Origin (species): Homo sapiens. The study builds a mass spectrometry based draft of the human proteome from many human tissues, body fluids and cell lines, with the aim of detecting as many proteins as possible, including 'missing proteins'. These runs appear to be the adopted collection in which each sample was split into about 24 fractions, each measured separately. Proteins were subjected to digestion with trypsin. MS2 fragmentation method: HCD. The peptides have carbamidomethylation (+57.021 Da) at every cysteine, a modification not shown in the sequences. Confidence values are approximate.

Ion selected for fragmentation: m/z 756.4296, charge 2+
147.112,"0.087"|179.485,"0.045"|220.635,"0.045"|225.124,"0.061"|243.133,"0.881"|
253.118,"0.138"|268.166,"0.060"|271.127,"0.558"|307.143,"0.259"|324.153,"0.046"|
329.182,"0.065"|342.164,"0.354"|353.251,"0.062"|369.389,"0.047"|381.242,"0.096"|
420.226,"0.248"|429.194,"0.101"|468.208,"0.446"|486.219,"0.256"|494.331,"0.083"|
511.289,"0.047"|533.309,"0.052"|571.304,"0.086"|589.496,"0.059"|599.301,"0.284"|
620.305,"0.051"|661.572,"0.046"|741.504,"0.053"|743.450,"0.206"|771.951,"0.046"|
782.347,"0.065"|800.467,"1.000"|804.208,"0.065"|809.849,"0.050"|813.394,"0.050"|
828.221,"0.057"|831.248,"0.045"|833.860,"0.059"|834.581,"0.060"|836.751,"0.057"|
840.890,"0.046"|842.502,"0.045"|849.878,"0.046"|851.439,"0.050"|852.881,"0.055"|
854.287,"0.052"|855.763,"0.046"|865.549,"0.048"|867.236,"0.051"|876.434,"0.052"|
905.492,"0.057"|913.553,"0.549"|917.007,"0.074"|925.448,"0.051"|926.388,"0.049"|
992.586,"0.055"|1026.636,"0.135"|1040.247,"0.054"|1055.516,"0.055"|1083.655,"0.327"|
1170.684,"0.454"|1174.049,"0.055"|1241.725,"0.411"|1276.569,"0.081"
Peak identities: 147.112 = y1 +K | 307.143 = y2 +C | 420.226 = y3 +I | 533.309 = y4 +I | 743.450 = y6 +PL | 800.467 = y7 +G | 913.553 = y8 +I | 1026.636 = y9 +L | 1083.655 = y10 +G | 1170.684 = y11 +S | 1241.725 = y12 +A | 271.127 = b2 +(ac)-DI | 342.164 = b3 +A | 429.194 = b4 +S | 486.219 = b5 +G | 599.301 = b6 +L | 253.118 = b2-H2O | 324.153 = b3-H2O | 468.208 = b5-H2O | 243.133 = a2 | 571.304 = a6 | 268.166 = IGP internal | 329.182 = IASG internal
Suggested sequence: (ac)-DIASGLIGPLIICK [almost certain, 99%]
Modifications: acetylation on the N-terminus; Molecular formula: C68H118N16O20S; Error: +1.2 ppm; Bond coverage: 11 of 13; Protein match: Ceruloplasmin (CP, P00450); Neutral mass: 1510.845 Da